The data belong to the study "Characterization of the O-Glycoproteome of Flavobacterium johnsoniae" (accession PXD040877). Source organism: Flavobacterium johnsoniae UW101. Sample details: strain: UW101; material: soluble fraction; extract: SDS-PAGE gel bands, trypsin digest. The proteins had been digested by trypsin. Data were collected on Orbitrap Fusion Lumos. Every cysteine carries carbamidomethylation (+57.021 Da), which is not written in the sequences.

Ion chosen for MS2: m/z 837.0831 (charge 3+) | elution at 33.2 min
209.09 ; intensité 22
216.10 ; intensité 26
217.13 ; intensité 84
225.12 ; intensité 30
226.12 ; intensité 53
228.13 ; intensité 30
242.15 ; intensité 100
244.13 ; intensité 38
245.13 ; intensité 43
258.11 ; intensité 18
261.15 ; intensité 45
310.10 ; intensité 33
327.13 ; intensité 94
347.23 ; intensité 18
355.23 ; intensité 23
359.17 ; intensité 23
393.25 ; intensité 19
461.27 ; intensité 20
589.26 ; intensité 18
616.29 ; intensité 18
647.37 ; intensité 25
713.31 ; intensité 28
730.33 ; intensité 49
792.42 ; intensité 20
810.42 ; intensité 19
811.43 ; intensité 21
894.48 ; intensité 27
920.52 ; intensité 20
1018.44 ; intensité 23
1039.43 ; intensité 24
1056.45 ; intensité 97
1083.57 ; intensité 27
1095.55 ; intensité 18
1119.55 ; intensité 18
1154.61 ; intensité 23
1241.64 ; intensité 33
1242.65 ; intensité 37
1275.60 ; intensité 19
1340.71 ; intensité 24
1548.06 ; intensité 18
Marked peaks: 393.25 y(3) | 792.42 y(7) | 920.52 y(8) | 1083.57 y(9) | 1154.61 y(10) | 1241.64 y(11) | 1340.71 y(12) | 1119.55 y(20)^2 | 244.13 b(4)^2 | 616.29 b(5) | 730.33 b(6) | 1056.45 b(9) | 713.31 b(6)-NH3 | 1039.43 b(9)-NH3 | 327.13 internal-PND | 1242.65 y(11) 13C
ID: [+42.0106]-KTSQENPNDIVSAYKDNVAFVK
ID confidence: good, 90%
Competing matches: n/a
PTMs: acetylation on the N-terminus
Chemical formula: C110H173N29O38
Theoretical neutral mass: 2508.2496 Da
Share of listed intensity explained: 43%
Bond coverage: 12 of 21
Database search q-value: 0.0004
Protein match: Phosphoribosylformylglycinamidine synthase (purL, A5FAQ1)
Residues: 194-215
Organism: Flavobacterium johnsoniae
Order not fixed by the main ion series: K1-T2, S3-Q4, P7-D9, D16-A19, F20-K22